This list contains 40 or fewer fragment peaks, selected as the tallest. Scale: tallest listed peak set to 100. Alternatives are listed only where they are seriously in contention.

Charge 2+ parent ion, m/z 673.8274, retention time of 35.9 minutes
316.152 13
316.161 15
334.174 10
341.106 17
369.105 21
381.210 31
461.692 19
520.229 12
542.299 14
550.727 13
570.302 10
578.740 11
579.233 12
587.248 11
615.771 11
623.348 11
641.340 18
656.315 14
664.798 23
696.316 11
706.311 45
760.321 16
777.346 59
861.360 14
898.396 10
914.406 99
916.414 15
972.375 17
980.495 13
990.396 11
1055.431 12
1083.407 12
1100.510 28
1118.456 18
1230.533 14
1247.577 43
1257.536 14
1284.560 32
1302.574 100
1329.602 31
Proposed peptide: VFSVHAWDSNGK (99%)
Modifications: none | Elemental formula: C61H87N17O18 | Monoisotopic mass: 1345.6415 Da | Mass error: -0.9 ppm | Matched intensity: 42% | Cleavages seen: 7 of 11 | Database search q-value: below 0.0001
Ions assigned:
316.161,b3-H2O
334.174,b3
520.229,y5
570.302,b5
615.771,y11-NH3++
641.340,b6
706.311,y6
760.321,y7-NH3
777.346,y7
914.406,y8
1100.510,y10
1230.533,y11-NH3
1247.577,y11

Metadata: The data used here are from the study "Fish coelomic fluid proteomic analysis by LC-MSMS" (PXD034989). Proteolytic enzyme: trypsin. Instrument: timsTOF Pro.